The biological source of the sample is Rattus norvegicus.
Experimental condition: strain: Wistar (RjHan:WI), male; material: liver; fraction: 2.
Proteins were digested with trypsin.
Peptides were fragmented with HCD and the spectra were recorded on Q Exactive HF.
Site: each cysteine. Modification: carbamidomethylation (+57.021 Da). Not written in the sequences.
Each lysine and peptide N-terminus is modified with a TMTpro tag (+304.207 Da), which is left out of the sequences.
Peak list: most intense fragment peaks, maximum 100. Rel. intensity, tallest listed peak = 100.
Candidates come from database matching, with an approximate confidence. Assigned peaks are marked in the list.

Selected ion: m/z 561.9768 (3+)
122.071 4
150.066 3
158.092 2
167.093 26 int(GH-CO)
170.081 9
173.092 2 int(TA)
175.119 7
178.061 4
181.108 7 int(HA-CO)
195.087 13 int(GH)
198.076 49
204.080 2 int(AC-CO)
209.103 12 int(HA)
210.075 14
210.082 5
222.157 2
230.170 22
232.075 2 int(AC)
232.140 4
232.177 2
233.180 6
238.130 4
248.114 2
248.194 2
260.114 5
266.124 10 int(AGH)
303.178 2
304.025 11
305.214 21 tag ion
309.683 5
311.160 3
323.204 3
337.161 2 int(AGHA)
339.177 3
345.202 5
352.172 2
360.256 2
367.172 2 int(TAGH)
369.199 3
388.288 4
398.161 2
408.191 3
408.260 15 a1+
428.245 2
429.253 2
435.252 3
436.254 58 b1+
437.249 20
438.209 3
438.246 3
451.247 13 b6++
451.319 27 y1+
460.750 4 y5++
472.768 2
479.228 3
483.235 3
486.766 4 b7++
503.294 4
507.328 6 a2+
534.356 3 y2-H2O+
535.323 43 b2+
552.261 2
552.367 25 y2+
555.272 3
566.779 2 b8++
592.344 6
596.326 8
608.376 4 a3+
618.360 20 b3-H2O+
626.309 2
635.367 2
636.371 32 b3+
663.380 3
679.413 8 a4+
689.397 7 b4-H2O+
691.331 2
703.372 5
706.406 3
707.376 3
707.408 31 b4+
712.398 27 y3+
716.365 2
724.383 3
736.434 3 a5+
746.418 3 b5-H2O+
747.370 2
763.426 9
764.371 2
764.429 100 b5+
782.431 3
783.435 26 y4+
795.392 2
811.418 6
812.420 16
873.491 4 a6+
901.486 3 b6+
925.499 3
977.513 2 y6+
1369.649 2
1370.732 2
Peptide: MVTAGHACTK (99%)
Theoretical neutral mass: 1682.9093 Da
Precursor error: -0.4 ppm
Explained intensity: 63%
Bonds covered: 9 of 9
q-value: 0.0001
Protein match: Fructose-bisphosphate aldolase (Aldob, F7FHU2)
Taxon: Rattus norvegicus
Precursor neutral mass: 1682.909 Da
Residues the ladder does not order: none